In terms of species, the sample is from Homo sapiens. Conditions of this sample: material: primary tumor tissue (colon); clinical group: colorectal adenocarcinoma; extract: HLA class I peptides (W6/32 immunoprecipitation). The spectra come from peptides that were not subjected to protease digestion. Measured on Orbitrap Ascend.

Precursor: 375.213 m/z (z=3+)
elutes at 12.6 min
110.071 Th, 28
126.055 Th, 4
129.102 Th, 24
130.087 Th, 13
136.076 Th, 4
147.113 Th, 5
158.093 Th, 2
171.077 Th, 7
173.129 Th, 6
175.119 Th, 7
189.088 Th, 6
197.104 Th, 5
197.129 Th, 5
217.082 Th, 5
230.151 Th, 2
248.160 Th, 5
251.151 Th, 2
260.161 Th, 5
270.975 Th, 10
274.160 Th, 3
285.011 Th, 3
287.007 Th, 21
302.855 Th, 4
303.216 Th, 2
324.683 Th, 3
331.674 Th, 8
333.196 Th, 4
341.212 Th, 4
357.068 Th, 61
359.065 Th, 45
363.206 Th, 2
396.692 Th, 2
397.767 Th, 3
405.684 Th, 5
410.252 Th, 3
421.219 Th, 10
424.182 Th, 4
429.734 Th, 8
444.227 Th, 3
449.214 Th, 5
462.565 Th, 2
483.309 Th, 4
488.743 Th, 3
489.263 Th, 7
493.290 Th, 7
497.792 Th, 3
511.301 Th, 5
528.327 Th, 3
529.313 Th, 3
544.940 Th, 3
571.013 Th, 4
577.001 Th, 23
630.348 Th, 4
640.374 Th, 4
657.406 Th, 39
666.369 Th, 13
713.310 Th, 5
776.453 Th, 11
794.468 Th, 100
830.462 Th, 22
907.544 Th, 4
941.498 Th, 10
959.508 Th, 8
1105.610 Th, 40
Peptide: ESIHGRPVTK, 99%
Molecular formula: C48H82N16O15; Monoisotopic mass: 1122.6146 Da; Matched intensity: 43%; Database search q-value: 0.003; Species: Homo sapiens; Observed mass: 1122.617 Da; Order not shown by the fragments: G5-V8
Fragment annotation:
110.071  Imm-H
129.102  y1-H2O+
130.087  y1-NH3+
147.113  y1+
189.088  a2+
217.082  b2+
230.151  y2-H2O+
248.160  y2+
331.674  b6-H2O++
410.252  GRPV internal
429.734  b8-H2O++
449.214  b4-H2O+
489.263  b9++
497.792  y9++
640.374  y6-NH3+
657.406  y6+
776.453  y7-H2O+
794.468  y7+
907.544  y8+
959.508  b9-H2O+